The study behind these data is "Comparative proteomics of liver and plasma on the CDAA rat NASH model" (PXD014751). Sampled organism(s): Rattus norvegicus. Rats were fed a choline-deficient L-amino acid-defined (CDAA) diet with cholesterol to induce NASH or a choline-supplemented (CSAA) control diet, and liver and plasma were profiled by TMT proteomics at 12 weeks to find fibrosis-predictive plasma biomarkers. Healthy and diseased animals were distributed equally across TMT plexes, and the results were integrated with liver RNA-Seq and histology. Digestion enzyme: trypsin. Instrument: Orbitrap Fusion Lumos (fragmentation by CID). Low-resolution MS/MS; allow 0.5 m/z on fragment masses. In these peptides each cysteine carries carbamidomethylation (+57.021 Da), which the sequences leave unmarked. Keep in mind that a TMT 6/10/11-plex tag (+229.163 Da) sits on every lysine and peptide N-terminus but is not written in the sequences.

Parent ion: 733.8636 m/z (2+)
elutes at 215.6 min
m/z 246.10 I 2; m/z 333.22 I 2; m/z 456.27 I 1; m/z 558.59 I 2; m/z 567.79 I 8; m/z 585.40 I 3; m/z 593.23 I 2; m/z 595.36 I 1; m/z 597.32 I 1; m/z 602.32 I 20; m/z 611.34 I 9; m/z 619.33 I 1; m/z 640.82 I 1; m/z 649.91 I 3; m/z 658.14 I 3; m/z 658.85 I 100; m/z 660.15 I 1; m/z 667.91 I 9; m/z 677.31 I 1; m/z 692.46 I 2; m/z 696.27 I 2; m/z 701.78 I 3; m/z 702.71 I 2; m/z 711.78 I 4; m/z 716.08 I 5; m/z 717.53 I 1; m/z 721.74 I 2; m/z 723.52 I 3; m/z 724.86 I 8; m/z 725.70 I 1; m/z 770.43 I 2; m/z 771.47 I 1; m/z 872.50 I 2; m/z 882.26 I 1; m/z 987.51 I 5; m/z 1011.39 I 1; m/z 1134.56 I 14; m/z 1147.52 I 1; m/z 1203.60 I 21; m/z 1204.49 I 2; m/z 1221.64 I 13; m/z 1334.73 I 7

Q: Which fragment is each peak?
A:
| m/z | ion |
|---|---|
| 333.22 | y3 |
| 585.40 | b3 |
| 724.86 | precursor-H2O++ |
| 872.50 | b6 |
| 987.51 | b7 |
| 1134.56 | b8 |
| 1203.60 | b9-H2O |
| 1204.49 | b9-H2O isotope |
| 1221.64 | b9 |
| 1334.73 | b10 |

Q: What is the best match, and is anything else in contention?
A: LLEDGDDFSLN
Match confidence: 99%

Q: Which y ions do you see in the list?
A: y3.